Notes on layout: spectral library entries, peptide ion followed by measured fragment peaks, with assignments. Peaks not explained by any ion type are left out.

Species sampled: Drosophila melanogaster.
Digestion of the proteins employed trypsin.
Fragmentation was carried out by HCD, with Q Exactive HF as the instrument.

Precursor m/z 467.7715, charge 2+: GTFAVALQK
72.081	129	Imm-V
74.061	61	Imm-T
84.045	93	Imm-Q-NH3
84.082	97	Imm-K-NH3
86.097	307	Imm-L/I
101.071	89	Imm-Q
120.081	999	Imm-F
129.103	97	y1-H2O
130.086	88	y1-NH3
131.082	177	a2
141.066	21	b2-H2O
143.118	18	int AV-CO
147.113	144	y1
157.134	49	int AL-CO
159.076	95	b2
171.113	51	int AV
185.128	29	int AL
191.118	139	int FA-CO
219.113	117	int FA
242.150	140	int LQ
257.161	80	y2-H2O
258.144	121	y2-NH3
275.171	112	y2
288.134	206	b3-H2O
313.187	30	int ALQ
318.181	27	int FAV
355.235	17	int AVAL
377.182	29	b4
388.255	100	y3
459.293	265	y4
541.336	26	y5-NH3
558.360	340	y5
629.400	273	y6
776.466	71	y7
Confidence in the match: very strong, 99%

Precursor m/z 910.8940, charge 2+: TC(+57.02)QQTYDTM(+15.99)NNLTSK
130.086	122	y1-NH3
136.077	138	Imm-Y
147.113	192	y1
234.145	465	y2
257.124	211	int QQ
262.086	999	b2
289.096	125	int C(+57.02)Q
335.192	747	y3
390.143	424	b3
448.271	124	y4
601.242	242	b5-H2O
676.363	193	y6
771.845	161	y13-NH3^2+
924.449	574	y8
1039.473	689	y9
1202.538	604	y10
1239.580	479	y11-CH4SO
1303.580	699	y11
1542.674	153	y13-NH3
Confidence in the match: very strong, 99%

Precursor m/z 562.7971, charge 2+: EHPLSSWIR
84.045	98	Imm-E-H2O
86.097	186	Imm-L/I
110.072	137	Imm-H
158.092	37	y1-NH3
175.121	327	y1
239.115	77	a2
249.098	476	b2-H2O
267.109	457	b2
288.203	41	y2
489.268	38	y8-H2O^2+
648.346	135	y5
761.430	88	y6
858.485	999	y7
Confidence in the match: very strong, 98%

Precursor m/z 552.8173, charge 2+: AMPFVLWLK
84.082	162	Imm-K-NH3
86.097	999	Imm-L/I
120.081	219	Imm-F
129.103	187	y1-H2O
147.113	139	y1
175.090	696	a2
260.193	154	y2
451.780	213	y7^2+
658.427	206	y5
805.487	255	y6
902.532	190	y7
Confidence in the match: very strong, 98%

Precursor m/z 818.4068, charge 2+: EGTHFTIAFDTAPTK
120.081	69	Imm-F
129.103	157	y1-H2O
130.087	117	y1-NH3
147.113	250	y1
171.113	87	int PT-CO
199.108	87	int PT
215.139	51	int TI
239.115	54	int TH
248.161	176	y2
285.135	112	int HF
327.202	121	y3-H2O
345.213	999	y3
397.181	96	a4
407.167	256	b4-H2O
416.251	148	y4
425.177	141	b4
517.300	248	y5
544.251	152	a5
554.234	110	b5-H2O
572.246	174	b5
632.323	80	y6
655.284	128	b6-H2O
673.293	96	b6
674.850	126	y12^2+
768.368	156	b7-H2O
779.391	88	y7
786.384	122	b7
809.401	262	p-H2O^2+
839.407	112	b8-H2O
850.432	210	y8
857.421	127	b8
963.513	146	y9
1064.564	448	y10
1101.502	85	b10-H2O
1119.514	83	b10
1202.545	84	b11-H2O
1211.633	321	y11
1273.591	104	b12-H2O
Confidence in the match: very strong, 99%

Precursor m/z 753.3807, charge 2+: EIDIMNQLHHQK
110.072	111	Imm-H
129.103	135	y1-H2O
147.113	126	y1
201.124	235	int ID-CO
215.139	999	a2
225.123	361	b2-H2O
229.117	82	int ID
243.109	62	int NQ
243.135	172	b2
257.161	166	y2-H2O
258.144	260	y2-NH3
266.126	185	int HQ
275.126	152	int HH
275.172	179	y2
340.151	761	b3-H2O
358.161	665	b3
412.230	585	y3
453.234	262	b4-H2O
471.250	172	b4
518.262	227	y8^2+
531.278	46	y4-H2O
549.290	514	y4
574.804	197	y9^2+
584.276	59	b5-H2O
623.805	51	y10-NH3^2+
632.317	352	y10^2+
662.376	287	y5
744.376	283	p-H2O^2+
744.874	304	p-NH3^2+
773.409	154	y6-NH3
790.431	143	y6
887.452	124	y7-NH3
904.476	616	y7
1018.498	162	y8-NH3
1035.518	979	y8
1077.510	46	b9-NH3
1094.524	105	b9
1148.594	261	y9
1231.588	94	b10
1246.599	109	y10-NH3
1263.633	466	y10
Confidence in the match: very strong, 99%